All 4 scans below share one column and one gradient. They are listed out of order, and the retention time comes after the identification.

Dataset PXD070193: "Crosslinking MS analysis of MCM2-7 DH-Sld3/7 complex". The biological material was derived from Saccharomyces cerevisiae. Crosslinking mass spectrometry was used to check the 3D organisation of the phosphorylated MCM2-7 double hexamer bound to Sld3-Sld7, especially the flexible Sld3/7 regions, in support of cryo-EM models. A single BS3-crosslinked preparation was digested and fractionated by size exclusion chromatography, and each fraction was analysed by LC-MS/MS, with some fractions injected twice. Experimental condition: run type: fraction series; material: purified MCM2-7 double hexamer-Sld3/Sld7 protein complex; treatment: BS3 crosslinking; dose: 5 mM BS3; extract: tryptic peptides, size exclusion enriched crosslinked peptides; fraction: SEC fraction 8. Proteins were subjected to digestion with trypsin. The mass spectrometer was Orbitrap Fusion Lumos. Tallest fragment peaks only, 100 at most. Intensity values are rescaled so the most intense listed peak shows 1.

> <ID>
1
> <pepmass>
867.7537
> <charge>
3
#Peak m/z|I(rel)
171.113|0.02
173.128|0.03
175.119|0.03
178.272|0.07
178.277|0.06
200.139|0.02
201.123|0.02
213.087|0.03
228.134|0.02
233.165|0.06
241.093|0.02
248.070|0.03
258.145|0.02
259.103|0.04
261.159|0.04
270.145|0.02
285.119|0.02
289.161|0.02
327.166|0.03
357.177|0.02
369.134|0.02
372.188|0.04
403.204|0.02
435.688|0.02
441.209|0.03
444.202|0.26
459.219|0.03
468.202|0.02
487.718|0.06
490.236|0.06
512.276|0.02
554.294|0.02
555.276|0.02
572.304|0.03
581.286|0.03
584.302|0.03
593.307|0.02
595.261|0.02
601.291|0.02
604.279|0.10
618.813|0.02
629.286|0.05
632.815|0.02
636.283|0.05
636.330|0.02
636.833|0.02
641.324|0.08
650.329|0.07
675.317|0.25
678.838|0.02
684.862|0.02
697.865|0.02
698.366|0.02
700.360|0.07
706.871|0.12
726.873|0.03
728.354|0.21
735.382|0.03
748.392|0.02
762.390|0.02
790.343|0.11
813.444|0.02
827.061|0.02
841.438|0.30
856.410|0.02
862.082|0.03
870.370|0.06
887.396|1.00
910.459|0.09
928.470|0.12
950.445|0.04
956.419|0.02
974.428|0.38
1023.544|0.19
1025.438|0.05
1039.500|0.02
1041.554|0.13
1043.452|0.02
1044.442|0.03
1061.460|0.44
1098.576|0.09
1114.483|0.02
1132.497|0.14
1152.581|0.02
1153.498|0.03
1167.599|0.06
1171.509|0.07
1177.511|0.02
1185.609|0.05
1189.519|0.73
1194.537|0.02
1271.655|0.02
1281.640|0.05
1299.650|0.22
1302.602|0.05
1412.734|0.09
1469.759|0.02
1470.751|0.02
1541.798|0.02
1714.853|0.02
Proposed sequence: FLAC[Carbamidomethyl]HVISIGSNIGASSPDANSNNR (confident, 99%)
Interpreted peaks: 171.113 int IG | 173.128 int IS-CO | 175.119 y1 | 200.139 int NI-CO | 201.123 int IS | 213.087 int PD | 228.134 int NI | 233.165 a2 | 241.093 int GSN-H2O | 258.145 int SIG | 259.103 int GSN | 261.159 b2 | 289.161 y2 | 369.134 int AC[Carbamidomethyl]H | 372.188 int IGSN | 403.204 y3 | 435.688 y8-NH3 2+ | 444.202 y8 2+ | 468.202 int AC[Carbamidomethyl]HV | 487.718 y9 2+ | 490.236 y4 | 512.276 b9-H2O 2+ | 584.302 b11-H2O 2+ | 593.307 b11 2+ | 595.261 y12 2+ | 601.291 a5 | 604.279 y5 | 629.286 b5 | 641.324 b12-H2O 2+ | 650.329 b12 2+ | 675.317 y6 | 697.865 b13-H2O 2+ | 698.366 b13-H2O 2+ M+1 | 700.360 a6 | 706.871 b13 2+ | 726.873 b14-NH3 2+ | 728.354 b6 | 735.382 b14 2+ | 762.390 b15-NH3 2+ | 790.343 y7 | 813.444 a7 | 841.438 b7 | 862.082 parent-NH3 3+ | 870.370 y8-NH3 | 887.396 y8 | 910.459 b8-H2O | 928.470 b8 | 956.419 y9-H2O | 974.428 y9 | 1023.544 b9-H2O | 1041.554 b9 | 1043.452 y10-H2O | 1044.442 y10-NH3 | 1061.460 y10 | 1098.576 b10 | 1114.483 y11-H2O | 1132.497 y11 | 1167.599 b11-H2O | 1171.509 y12-H2O | 1185.609 b11 | 1189.519 y12 | 1271.655 a12 | 1281.640 b12-H2O | 1299.650 b12 | 1302.602 y13 | 1412.734 b13 | 1469.759 b14 | 1470.751 b14 M+1 | 1714.853 b17
Retention time: 44.6 min

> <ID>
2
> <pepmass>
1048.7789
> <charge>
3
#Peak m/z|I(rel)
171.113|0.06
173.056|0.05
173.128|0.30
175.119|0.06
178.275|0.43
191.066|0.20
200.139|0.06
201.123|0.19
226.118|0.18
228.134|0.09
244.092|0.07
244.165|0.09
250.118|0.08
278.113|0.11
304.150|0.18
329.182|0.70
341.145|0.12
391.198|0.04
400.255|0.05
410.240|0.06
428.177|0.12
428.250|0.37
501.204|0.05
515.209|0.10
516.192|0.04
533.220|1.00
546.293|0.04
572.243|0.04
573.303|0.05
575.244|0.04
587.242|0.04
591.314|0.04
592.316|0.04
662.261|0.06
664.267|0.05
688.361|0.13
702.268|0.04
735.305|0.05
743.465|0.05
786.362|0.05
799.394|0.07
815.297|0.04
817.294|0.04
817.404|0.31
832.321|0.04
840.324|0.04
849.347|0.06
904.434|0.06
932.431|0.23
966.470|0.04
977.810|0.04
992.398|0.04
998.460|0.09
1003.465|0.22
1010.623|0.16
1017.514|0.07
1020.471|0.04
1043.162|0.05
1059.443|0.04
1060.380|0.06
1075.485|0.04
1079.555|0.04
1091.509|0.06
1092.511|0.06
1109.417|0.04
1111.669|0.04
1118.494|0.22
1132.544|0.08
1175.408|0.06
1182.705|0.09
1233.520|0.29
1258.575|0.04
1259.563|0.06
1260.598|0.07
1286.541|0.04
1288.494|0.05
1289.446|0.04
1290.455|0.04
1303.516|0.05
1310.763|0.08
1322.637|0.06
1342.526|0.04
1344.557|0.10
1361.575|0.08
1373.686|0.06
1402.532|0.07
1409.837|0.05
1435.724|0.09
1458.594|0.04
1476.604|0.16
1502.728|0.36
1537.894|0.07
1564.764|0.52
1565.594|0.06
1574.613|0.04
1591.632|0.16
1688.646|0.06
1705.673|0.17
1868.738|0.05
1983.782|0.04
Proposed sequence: SIQVYNSNNAANYNDDQDDADERDLLGD (confident, 99%)
Interpreted peaks: 171.113 int LG | 173.056 y2-H2O | 173.128 a2 | 191.066 y2 | 200.139 int QV-CO | 201.123 b2 | 228.134 int QV | 244.092 int DQ | 250.118 int YN-CO | 278.113 int YN | 304.150 y3 | 329.182 b3 | 391.198 int QVY | 400.255 a4 | 410.240 b4-H2O | 428.250 b4 | 573.303 b5-H2O | 591.314 b5 | 688.361 y6 | 799.394 y7-H2O | 817.404 y7 | 932.431 y8 | 1003.465 y9 | 1020.471 b9 | 1091.509 b10 | 1092.511 b10 M+1 | 1118.494 y10 | 1233.520 y11 | 1258.575 b12-H2O | 1259.563 b12-NH3 | 1344.557 y12-NH3 | 1361.575 y12 | 1458.594 y13-H2O | 1476.604 y13 | 1574.613 y14-NH3 | 1591.632 y14 | 1688.646 y15-NH3 | 1705.673 y15 | 1868.738 y16
Retention time: 56.6 min

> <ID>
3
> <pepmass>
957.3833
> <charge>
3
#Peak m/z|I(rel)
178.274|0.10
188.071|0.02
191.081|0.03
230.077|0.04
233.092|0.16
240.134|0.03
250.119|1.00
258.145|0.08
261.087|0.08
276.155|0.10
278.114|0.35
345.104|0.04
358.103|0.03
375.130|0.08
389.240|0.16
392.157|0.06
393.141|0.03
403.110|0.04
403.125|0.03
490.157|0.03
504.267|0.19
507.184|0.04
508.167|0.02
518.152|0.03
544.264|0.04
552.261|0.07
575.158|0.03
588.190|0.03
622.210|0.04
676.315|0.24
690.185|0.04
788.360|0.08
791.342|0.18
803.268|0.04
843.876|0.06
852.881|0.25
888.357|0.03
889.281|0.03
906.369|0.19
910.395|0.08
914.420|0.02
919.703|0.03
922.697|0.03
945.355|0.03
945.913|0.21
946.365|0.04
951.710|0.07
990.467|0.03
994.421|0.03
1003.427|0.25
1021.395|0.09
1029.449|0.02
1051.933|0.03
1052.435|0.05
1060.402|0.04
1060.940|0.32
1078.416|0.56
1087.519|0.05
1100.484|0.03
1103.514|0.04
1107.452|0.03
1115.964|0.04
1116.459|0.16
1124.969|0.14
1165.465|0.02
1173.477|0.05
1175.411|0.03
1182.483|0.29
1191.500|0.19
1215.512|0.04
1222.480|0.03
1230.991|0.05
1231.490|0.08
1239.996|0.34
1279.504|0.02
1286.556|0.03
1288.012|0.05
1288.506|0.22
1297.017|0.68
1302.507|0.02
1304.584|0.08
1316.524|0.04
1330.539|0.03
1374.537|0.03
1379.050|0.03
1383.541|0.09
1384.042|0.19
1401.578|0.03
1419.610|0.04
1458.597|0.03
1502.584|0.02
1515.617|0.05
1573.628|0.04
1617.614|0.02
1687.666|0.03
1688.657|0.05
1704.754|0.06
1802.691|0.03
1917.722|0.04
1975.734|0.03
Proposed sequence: NYNDDQDDADERDLLGDDDGDDLEK (confident, 99%)
Interpreted peaks: 230.077 int ND | 250.119 a2 | 258.145 y2-H2O | 261.087 b2-NH3 | 276.155 y2 | 278.114 b2 | 345.104 int NDD | 375.130 b3-NH3 | 389.240 y3 | 392.157 b3 | 393.141 int YND | 403.110 int GDDD | 490.157 b4-NH3 | 504.267 y4 | 507.184 b4 | 508.167 int YNDD | 622.210 b5 | 676.315 y6 | 788.360 y14 2+ | 791.342 y7 | 843.876 y15-H2O 2+ | 852.881 y15 2+ | 888.357 y8-H2O | 906.369 y8 | 910.395 y16 2+ | 945.913 y17 2+ | 951.710 parent-NH3 3+ | 994.421 y18-H2O 2+ | 1003.427 y18 2+ | 1021.395 y9 | 1051.933 y19-H2O 2+ | 1052.435 y19-NH3 2+ | 1060.402 y10-H2O | 1060.940 y19 2+ | 1078.416 y10 | 1115.964 y20-H2O 2+ | 1116.459 y20-NH3 2+ | 1124.969 y20 2+ | 1182.483 y21 2+ | 1191.500 y11 | 1230.991 y22-H2O 2+ | 1231.490 y22-NH3 2+ | 1239.996 y22 2+ | 1288.012 y23-H2O 2+ | 1288.506 y23-NH3 2+ | 1297.017 y23 2+ | 1304.584 y12 | 1419.610 y13 | 1704.754 y15
Retention time: 44.6 min

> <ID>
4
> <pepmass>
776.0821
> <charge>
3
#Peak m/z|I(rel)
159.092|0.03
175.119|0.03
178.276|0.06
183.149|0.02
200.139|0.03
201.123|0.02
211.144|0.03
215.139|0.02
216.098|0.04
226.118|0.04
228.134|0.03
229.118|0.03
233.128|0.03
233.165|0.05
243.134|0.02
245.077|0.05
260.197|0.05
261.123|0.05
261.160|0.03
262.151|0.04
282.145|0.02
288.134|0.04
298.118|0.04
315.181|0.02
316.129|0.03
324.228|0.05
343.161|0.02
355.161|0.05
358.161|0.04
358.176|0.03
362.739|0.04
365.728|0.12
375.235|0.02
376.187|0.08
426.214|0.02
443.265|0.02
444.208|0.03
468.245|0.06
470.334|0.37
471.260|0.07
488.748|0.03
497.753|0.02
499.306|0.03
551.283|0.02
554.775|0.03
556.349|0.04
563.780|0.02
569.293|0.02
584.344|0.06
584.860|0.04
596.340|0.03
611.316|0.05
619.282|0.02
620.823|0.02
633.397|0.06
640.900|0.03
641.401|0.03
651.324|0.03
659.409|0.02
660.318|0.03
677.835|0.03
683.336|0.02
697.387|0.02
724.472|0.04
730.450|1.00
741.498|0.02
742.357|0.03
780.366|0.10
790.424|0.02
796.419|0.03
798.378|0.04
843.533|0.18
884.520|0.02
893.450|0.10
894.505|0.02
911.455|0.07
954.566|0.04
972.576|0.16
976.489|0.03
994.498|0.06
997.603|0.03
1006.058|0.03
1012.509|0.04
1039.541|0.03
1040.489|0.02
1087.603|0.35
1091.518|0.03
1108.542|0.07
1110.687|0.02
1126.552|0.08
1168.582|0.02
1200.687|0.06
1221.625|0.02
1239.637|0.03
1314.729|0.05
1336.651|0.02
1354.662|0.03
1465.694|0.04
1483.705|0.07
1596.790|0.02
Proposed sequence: EWKPQELTNLDELPYPILK (confident, 99%)
Interpreted peaks: 159.092 imm(W) | 183.149 int LP-CO | 200.139 int NL-CO | 201.123 int LD-CO | 211.144 int LP | 215.139 int LT | 216.098 int TN | 226.118 int PQ | 228.134 int NL | 229.118 int LD | 233.128 int PY-CO | 243.134 int EL | 245.077 int DE | 260.197 y2 | 261.123 int PY | 288.134 a2 | 298.118 b2-H2O | 315.181 int WK | 316.129 b2 | 324.228 int PIL | 343.161 int NLD | 355.161 int PQE | 358.161 int LDE | 358.176 int PYP | 365.728 y6 2+ | 426.214 b3-H2O | 444.208 int TNLD | 468.245 int PQEL | 470.334 y4 | 471.260 int LPYP | 497.753 b8-H2O 2+ | 554.775 b9-H2O 2+ | 563.780 b9 2+ | 569.293 int PQELT | 584.344 int PYPIL | 611.316 b10-H2O 2+ | 633.397 y5 | 651.324 b5-H2O | 677.835 b11 2+ | 683.336 int PQELTN | 730.450 y6 | 742.357 b12 2+ | 780.366 b6-H2O | 798.378 b6 | 843.533 y7 | 893.450 b7-H2O | 911.455 b7 | 954.566 y8-H2O | 972.576 y8 | 994.498 b8-H2O | 1006.058 y17 2+ | 1012.509 b8 | 1087.603 y9 | 1108.542 b9-H2O | 1126.552 b9 | 1200.687 y10 | 1221.625 b10-H2O | 1239.637 b10 | 1314.729 y11 | 1336.651 b11-H2O | 1354.662 b11 | 1465.694 b12-H2O | 1483.705 b12 | 1596.790 b13
Retention time: 76.4 min